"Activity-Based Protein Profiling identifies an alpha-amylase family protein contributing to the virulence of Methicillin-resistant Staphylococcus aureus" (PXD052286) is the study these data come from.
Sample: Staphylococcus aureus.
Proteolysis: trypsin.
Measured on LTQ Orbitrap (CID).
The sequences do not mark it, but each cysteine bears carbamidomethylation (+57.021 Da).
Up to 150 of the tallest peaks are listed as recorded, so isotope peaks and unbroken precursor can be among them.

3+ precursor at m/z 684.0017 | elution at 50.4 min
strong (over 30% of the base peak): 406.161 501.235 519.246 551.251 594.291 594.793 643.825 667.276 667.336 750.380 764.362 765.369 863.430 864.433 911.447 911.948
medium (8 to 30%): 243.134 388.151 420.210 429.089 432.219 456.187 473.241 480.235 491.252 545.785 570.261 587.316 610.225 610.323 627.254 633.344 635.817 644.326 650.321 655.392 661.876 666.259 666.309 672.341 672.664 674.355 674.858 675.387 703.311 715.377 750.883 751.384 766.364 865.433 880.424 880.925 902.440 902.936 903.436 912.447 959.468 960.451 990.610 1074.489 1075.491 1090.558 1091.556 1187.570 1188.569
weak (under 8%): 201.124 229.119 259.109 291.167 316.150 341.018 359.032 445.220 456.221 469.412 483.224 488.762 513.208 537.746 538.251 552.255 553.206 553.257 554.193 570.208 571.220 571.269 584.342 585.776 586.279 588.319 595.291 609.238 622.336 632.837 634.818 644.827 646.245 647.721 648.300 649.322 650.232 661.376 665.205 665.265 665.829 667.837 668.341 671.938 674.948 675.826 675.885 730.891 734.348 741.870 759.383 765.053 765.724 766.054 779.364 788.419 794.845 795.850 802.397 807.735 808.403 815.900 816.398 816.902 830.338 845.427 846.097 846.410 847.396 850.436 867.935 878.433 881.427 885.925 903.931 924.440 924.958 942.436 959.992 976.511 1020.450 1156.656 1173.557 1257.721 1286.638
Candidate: DISCNLGSLNIVNVMESGK
Probability correct: 0.99
Modified residues: only the fixed ones
Formula: C84H144N24O31S2
Precursor mass error: -1.9 ppm
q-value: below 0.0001
Measured neutral mass: 2048.983 Da
Peak assignments:
ion	m/z
y8	863.43
y7	764.36
y17^2+ M+1	911.95
y17^2+	911.45
y8 M+1	864.43
y7 M+1	765.37
y5	551.25
b10	1074.49
y4	420.21
b11	1187.57
y13^2+	674.36
y17^2+ M+2	912.45
y17-NH3^2+	902.94
y13^2+ M+1	674.86
y18-NH3^2+	959.47
y17-NH3^2+ M+1	903.44
y10^2+	545.79
y6	650.32
y17-H2O^2+	902.44
y10	1090.56
b9	960.45
y8 M+2	865.43
b6	703.31
y8^2+	432.22
b10 M+1	1075.49
y10 M+1	1091.56
b11 M+1	1188.57
y5 M+1	552.26
y3	291.17
y9	976.51
y8-NH3	846.41
b9-H2O	942.44
b12	1286.64
y17-NH3^2+ M+2	903.93
a2	201.12
y5 M+2	553.26
y14^2+	730.89
y9^2+	488.76
y8-H2O	845.43
y16^2+	867.94
b8-NH3	830.34
b3	316.15
b2	229.12